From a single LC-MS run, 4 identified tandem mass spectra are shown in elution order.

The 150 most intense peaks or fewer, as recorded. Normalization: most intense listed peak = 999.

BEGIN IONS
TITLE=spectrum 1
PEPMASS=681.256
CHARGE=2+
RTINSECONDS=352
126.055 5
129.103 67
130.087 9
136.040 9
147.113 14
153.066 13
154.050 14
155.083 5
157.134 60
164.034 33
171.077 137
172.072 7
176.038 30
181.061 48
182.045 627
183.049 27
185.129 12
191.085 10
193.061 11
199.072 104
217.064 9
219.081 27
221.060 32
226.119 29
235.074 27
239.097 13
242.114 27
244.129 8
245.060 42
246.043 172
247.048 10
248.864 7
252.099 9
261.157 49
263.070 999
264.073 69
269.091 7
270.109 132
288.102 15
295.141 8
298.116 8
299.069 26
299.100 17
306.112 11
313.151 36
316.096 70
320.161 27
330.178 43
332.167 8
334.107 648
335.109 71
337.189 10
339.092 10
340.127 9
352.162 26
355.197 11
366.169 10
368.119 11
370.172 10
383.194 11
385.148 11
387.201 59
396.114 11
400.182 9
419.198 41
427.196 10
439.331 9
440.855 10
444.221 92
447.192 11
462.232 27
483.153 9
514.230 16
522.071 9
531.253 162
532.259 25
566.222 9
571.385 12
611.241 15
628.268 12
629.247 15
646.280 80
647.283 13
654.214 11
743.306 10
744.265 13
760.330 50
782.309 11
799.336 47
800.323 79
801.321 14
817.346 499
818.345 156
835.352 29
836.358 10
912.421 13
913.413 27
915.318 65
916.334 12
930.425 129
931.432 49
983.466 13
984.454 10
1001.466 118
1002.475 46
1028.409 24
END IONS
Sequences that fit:
- DM[Oxidation]AIGNDSGGS[Phospho]NK, fairly high
- DM[Oxidation]AIGNDS[Phospho]GGSNK, very low
The peaks do not settle the modification site.
Fragment annotation (top candidate):
b2: 263.070
b3: 334.107
y9-H3PO4: 817.346
y6-H3PO4: 531.253
y9-H3PO4 M+1: 818.345
b3-CH4SO: 270.109
y10-H3PO4: 930.425
y11-H3PO4: 1001.466
b2-CH4SO: 199.072
y5-H3PO4: 444.221
y7-H3PO4: 646.280
b3 M+1: 335.109
b3-H2O: 316.096
b2 M+1: 264.073
y1-H2O: 129.103
y9: 915.318
internal AI-CO: 157.134
y4-H3PO4: 387.201
y8-H3PO4: 760.330
y2: 261.157
y10-H3PO4 M+1: 931.432
y11-H3PO4 M+1: 1002.475
y3-H3PO4: 330.178
b2-H2O: 245.060
a4: 419.198
a2: 235.074
internal M[Oxidation]A: 219.081
y6-H3PO4 M+1: 532.259
y10: 1028.409
y1: 147.113
y7: 744.265
y7-H3PO4 M+1: 647.283
internal AI: 185.129
a3: 306.112
b4-CH4SO: 383.194
b4: 447.192
internal M[Oxidation]A-CO: 191.085
y1-NH3: 130.087
internal IGND: 400.182
internal M[Oxidation]AI: 332.167
y2-NH3: 244.129
internal GN: 172.072

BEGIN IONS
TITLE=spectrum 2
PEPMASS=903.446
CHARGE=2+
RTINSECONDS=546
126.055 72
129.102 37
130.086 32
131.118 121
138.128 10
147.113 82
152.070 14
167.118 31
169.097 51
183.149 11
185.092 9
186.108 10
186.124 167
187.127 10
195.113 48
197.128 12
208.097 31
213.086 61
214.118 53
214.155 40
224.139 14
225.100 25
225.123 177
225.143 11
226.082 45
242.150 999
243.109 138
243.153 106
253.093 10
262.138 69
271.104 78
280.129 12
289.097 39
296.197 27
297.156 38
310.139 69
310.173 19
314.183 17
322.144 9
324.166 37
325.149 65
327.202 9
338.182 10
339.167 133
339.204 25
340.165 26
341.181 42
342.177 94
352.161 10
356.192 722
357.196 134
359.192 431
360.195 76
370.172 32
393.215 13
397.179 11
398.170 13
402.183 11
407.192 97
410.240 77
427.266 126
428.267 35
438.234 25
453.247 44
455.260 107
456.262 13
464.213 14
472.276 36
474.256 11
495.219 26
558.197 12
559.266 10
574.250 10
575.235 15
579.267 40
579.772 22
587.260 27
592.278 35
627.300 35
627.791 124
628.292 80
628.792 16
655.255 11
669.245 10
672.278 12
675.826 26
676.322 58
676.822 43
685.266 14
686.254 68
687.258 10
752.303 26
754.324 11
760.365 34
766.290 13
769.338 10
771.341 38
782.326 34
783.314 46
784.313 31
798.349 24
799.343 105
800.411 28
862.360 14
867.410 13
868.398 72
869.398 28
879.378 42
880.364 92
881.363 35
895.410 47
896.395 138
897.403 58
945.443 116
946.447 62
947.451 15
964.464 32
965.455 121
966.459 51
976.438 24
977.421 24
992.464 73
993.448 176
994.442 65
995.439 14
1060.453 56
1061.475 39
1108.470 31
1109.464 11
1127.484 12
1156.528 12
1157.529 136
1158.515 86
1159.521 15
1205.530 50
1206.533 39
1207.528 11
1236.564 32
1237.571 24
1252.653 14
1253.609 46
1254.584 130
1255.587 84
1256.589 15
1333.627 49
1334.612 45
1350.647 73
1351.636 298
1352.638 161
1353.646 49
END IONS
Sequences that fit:
- LQNVPPPN[Deamidated]GQC[Carbamidomethyl]QIPDK, high
Fragment annotation:
b2: 242.150
b3: 356.192
y3: 359.192
y12: 1351.636
b2-NH3: 225.123
internal NV-CO: 186.124
y12 M+1: 1352.638
internal QN: 243.109
y10: 1157.529
b3 M+1: 357.196
b3-NH3: 339.167
y11: 1254.584
a4: 427.266
y11++: 627.791
y8: 945.443
b4: 455.260
b2 M+1: 243.153
internal PPPN[Deamidated]: 407.192
internal QNV: 342.177
y11 M+1: 1255.587
y1: 147.113
y11++ M+1: 628.292
y3 M+1: 360.195
y2: 262.138
internal PPN[Deamidated]: 310.139
internal PN[Deamidated]GQC[Carbamidomethyl]Q: 686.254
y8 M+1: 946.447
internal PN[Deamidated]: 213.086
y12++: 676.322
internal NV: 214.118
y12 M+2: 1353.646
y12-H2O: 1333.627
internal PP: 195.113
b12: 1334.612
y12++ M+1: 676.822
y3-H2O: 341.181
a2: 214.155
y10++: 579.267
internal QC[Carbamidomethyl]: 289.097
y1-H2O: 129.102
y4: 472.276
a4 M+1: 428.267
y6: 760.365
y1-NH3: 130.086
y11-H2O: 1236.564
internal PP-CO: 167.118
internal PPN[Deamidated]GQ: 495.219
b4-NH3: 438.234
internal QIP: 339.204
y11-H2O M+1: 1237.571
y10++ M+1: 579.772
y11++ M+2: 628.792
y8 M+2: 947.451
y11 M+2: 1256.589
internal PPPN[Deamidated]G: 464.213
b2-H2O: 224.139
internal PN[Deamidated]GQ: 398.170
b4 M+1: 456.262
internal VP: 197.128
internal PN[Deamidated]GQC[Carbamidomethyl]: 558.197
internal C[Carbamidomethyl]QI: 402.183
b3-H2O: 338.182
internal NV-CO M+1: 187.127
internal PN[Deamidated]GQC[Carbamidomethyl]Q M+1: 687.258
internal PN[Deamidated]-CO: 185.092

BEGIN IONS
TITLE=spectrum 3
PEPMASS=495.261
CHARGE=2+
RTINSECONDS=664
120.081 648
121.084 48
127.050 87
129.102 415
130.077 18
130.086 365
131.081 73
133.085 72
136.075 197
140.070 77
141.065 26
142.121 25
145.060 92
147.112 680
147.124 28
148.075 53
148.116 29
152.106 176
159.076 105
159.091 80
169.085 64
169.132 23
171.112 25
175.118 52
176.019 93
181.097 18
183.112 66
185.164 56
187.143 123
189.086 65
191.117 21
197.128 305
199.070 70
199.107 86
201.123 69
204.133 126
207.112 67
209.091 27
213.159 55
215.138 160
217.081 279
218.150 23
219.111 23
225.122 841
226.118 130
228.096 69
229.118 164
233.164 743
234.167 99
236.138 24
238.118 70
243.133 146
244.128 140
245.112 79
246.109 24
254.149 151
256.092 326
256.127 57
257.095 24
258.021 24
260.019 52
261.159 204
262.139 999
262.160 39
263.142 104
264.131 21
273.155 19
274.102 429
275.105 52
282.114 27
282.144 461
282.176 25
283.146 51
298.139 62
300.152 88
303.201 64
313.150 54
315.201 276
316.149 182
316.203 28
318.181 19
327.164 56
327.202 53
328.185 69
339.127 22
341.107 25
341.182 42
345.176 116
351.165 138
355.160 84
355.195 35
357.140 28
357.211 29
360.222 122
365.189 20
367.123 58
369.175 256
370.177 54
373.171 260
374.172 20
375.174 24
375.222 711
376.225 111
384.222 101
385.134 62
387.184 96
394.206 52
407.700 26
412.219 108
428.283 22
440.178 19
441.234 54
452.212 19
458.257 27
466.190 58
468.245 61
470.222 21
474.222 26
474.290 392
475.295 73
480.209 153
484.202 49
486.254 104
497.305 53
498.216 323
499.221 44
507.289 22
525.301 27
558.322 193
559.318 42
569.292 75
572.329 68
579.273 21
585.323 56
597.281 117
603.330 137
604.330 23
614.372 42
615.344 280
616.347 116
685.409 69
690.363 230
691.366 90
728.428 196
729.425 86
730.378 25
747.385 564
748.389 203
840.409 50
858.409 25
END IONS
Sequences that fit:
- [Formyl]-LTGSEVLDK, fairly high
Fragment annotation:
y2: 262.139
b2-H2O: 225.122
y3: 375.222
y1: 147.112
y7: 747.385
b3-H2O: 282.144
internal GSE: 274.102
y1-H2O: 129.102
y4: 474.290
y1-NH3: 130.086
internal GSE-H2O: 256.092
b5-H2O: 498.216
internal SE: 217.081
internal GSEV: 373.171
b4-H2O: 369.175
y6: 690.363
y7 M+1: 748.389
internal SEV: 316.149
internal EV: 229.118
a2: 215.138
b2: 243.133
y2-H2O: 244.128
y5: 603.330
b6-H2O: 597.281
y3 M+1: 376.225
internal TG: 159.076
precursor-H2O++: 486.254
y2 M+1: 263.142
b4: 387.184
internal GS: 145.060
y6 M+1: 691.366
b3: 300.152
internal GS-H2O: 127.050
y2-NH3: 245.112
y4 M+1: 475.295
internal TG-CO: 131.081
internal SE-H2O: 199.070
internal VLD: 328.185
internal EV-CO: 201.123
internal TGS-H2O: 228.096
internal SE-CO: 189.086
internal SEV-H2O: 298.139
y5-H2O: 585.323
internal VL-CO: 185.164
internal VL: 213.159
b4-H2O M+1: 370.177
internal GSE M+1: 275.105
b3-H2O M+1: 283.146
b5-H2O M+1: 499.221
y1 M+1: 148.116
y3-H2O: 357.211
internal TG-H2O: 141.065
internal GSE-H2O M+1: 257.095
internal TGS: 246.109
y5 M+1: 604.330
y7-H2O++: 365.189
internal GSEV M+1: 374.172

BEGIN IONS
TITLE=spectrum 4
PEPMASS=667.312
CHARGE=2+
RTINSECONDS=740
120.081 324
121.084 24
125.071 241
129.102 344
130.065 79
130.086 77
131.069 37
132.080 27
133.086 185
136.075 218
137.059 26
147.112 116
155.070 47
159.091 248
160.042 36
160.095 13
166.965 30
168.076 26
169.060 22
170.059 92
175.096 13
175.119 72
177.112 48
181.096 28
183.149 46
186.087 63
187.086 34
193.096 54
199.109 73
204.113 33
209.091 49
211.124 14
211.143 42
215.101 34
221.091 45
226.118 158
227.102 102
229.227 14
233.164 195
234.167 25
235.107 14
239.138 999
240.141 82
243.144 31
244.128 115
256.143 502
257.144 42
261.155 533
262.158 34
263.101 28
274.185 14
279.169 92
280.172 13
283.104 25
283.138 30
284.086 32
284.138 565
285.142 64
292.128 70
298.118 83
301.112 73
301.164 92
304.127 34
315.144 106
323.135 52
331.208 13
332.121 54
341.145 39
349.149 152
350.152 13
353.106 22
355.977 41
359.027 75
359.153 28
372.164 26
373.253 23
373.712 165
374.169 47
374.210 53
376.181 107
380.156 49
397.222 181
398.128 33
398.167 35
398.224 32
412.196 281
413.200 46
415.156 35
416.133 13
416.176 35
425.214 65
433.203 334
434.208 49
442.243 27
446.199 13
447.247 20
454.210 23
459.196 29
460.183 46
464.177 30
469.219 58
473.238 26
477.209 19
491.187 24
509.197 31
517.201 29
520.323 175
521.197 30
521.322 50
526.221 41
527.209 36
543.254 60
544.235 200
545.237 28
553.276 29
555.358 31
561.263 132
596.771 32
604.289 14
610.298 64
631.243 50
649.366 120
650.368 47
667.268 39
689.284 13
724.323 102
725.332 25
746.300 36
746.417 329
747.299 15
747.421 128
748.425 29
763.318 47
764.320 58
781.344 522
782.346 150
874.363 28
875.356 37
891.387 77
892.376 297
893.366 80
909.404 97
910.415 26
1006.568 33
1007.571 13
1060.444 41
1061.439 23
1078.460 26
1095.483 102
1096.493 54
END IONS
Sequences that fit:
- [Formyl]-LPWQGYQGDNK, fairly high
Fragment annotation:
b2: 239.138
internal PW: 284.138
y2: 261.155
y7: 781.344
internal PW-CO: 256.143
y1-H2O: 129.102
y4: 433.203
y8-NH3: 892.376
internal PWQ: 412.196
Imm-W: 159.091
Imm-Y: 136.075
y5-NH3: 544.235
a3: 397.222
internal QGY: 349.149
y7 M+1: 782.346
y5: 561.263
y1: 147.112
y2-NH3: 244.128
y3: 376.181
internal WQ: 315.144
y6: 724.323
y9: 1095.483
y8: 909.404
b2 M+1: 240.141
y8-H2O: 891.387
y1-NH3: 130.086
internal QGD: 301.112
internal YQ: 292.128
b3: 425.214
b5: 610.298
internal PW M+1: 285.142
internal QG: 186.087
y5-H2O: 543.254
y7-NH3: 764.320
internal PWQG: 469.219
internal GY-CO: 193.096
y9 M+1: 1096.493
y4 M+1: 434.208
internal PWQ M+1: 413.200
internal GY: 221.091
internal PW-CO M+1: 257.144
a2: 211.143
y4-NH3: 416.176
internal QGDN: 415.156
y2 M+1: 262.158
a3 M+1: 398.224
y10++: 596.771
y2-H2O: 243.144
internal YQGD: 464.177
b4: 553.276
y5-NH3 M+1: 545.237
y3-NH3: 359.153
internal WQG: 372.164
y9-NH3: 1078.460
y8 M+1: 910.415
y6 M+1: 725.332
internal QGYQ: 477.209
y8-H2O++: 446.199
Imm-W M+1: 160.095
internal QGY M+1: 350.152

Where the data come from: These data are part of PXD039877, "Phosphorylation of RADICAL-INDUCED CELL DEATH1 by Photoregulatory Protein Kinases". The analysed material came from Arabidopsis thaliana. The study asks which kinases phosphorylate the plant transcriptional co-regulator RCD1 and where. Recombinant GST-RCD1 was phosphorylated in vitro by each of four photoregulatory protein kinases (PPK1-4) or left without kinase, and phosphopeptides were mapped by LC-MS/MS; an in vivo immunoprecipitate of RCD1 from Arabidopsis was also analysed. Sample conditions: material: recombinant GST-RCD1 protein; treatment: in vitro kinase assay with GST-PPK1; extract: TiO2 phosphopeptide enrichment. Cleavage enzyme: trypsin. Recorded with HCD fragmentation (instrument: Q Exactive HF).